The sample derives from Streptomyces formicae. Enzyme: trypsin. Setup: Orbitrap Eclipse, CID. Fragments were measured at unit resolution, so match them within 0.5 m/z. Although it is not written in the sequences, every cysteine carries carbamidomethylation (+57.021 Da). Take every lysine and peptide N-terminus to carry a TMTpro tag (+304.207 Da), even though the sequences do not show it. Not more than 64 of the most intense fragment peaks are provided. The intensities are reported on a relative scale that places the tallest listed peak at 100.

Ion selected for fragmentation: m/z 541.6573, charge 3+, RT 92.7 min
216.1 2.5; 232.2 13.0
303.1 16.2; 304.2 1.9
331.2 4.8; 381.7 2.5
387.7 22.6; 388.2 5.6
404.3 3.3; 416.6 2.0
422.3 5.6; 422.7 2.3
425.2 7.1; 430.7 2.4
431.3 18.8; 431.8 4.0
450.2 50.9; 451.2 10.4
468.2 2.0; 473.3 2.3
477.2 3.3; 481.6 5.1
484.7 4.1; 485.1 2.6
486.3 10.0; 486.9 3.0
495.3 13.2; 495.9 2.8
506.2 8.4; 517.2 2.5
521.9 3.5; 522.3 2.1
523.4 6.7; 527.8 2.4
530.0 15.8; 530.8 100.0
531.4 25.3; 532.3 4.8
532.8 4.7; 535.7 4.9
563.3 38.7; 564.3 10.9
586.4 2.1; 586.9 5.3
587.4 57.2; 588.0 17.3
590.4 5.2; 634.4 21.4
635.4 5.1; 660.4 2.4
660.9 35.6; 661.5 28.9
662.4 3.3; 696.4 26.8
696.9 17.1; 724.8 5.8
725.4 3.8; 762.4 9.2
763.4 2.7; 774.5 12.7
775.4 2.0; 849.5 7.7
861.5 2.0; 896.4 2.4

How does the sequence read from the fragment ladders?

The precursor, m/z 541.6573 with charge state 3+, has neutral mass 1621.950 Da.

Starting from water plus a proton (19.018), the y series reads from the C-terminus:
y2 232.2: +213.2 = a gap consistent with G + R, or N + V
y3 303.1: +70.9 = A
y4 450.2: +147.1 = F
y5 563.3: +113.1 = L/I
y6 634.4: +71.1 = A
y7 762.4: +128.0 = Q
y8 849.5: +87.1 = S
From the last y ion to the whole peptide (MH+): 773.5 = a stretch that the mass alone does not identify

The b ions, taken from the N-terminus, build up from a proton (1.007):
b2 477.2: +476.2 = a gap consistent with A + T, or D + G, after taking off the terminal +304.21
b3 590.4: +113.2 = L/I
b4 661.5: +71.1 = A
b5 774.5: +113.0 = L/I
b6 861.5: +87.0 = S

Combined: <476.2>LALSQALFA<213.2>. These steps give only the mass of each gap. Any L could be I.

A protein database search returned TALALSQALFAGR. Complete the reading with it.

476.2 Da is [TMTpro]-TA, whose residues add up to 476.292.
213.2 Da is GR, whose residues add up to 213.123.
Whole peptide: calculated 1621.948 Da, measured 1621.950.

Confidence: near certain, 99%
Labelled peaks: {"530.8": "b8(2+)", "587.4": "b9(2+)", "450.2": "y4", "563.3": "y5", "660.9": "b10(2+)", "661.5": "b4", "696.4": "b11(2+)", "634.4": "y6", "431.3": "b6(2+)", "303.1": "y3", "495.3": "b7(2+)", "232.2": "y2", "774.5": "b5", "564.3": "y5 isotope", "451.2": "y4 isotope", "486.3": "b7-18(2+)", "762.4": "y7", "849.5": "y8", "425.2": "y8(2+)", "590.4": "b3", "635.4": "y6 isotope", "477.2": "b2", "662.4": "b4 isotope", "763.4": "y7 isotope", "381.7": "y7(2+)", "517.2": "y10(2+)", "775.4": "b5 isotope", "861.5": "b6"}